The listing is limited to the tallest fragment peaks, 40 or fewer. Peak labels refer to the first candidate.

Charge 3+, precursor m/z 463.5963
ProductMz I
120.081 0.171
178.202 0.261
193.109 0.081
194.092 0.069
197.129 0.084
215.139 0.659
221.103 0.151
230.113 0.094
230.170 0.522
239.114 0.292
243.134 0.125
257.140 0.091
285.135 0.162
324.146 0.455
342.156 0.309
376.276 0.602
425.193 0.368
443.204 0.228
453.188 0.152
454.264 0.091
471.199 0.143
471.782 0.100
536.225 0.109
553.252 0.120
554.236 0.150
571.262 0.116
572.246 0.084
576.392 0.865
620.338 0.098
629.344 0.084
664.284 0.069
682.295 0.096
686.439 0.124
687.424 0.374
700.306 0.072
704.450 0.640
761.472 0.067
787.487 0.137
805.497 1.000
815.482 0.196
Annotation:
- 805.497: y(5)
- 576.392: y(3)
- 215.139: a(2)
- 704.450: y(4)
- 376.276: y(1)
- 230.170: whole tag
- 687.424: y(4)-NH3
- 342.156: int. GFH
- 239.114: int. HT
- 443.204: int. GFHT
- 120.081: imm. F
- 285.135: int. FH
- 221.103: int. HT-H2O
- 471.199: int. EGFH
- 787.487: y(5)-H2O
- 243.134: b(2)
- 686.439: y(4)-H2O
- 471.782: y(6)++
- 230.113: int. TQ
- 257.140: int. FH-CO
- 629.344: y(9)-H2O++
Assignment: LEGFHTQISK[TMT6plex]
Confidence: 99%
Modified residues: a TMT 6/10/11-plex tag on K10 | Elemental formula: C60[13C]4H102N15[15N]O18 | Calculated mass: 1387.7663 Da | Precursor error: +0.6 ppm | Matched intensity: 72% | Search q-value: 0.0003 | Precursor neutral mass: 1387.767 Da | Residues whose order the peaks leave open: L1-E2, G3-F4, I8-S9

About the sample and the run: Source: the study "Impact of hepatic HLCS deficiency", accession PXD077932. Organism(s): Mus musculus. Sample conditions: run type: fraction series; material: liver; genotype: Hlcs floxed; time: 24 h fasted; tmt mix: eGFP-injected control and iCre-injected Hlcs liver knockout; fraction: 14. enzyme=trypsin. MS2 spectra: HCD, acquired on Orbitrap Fusion Lumos.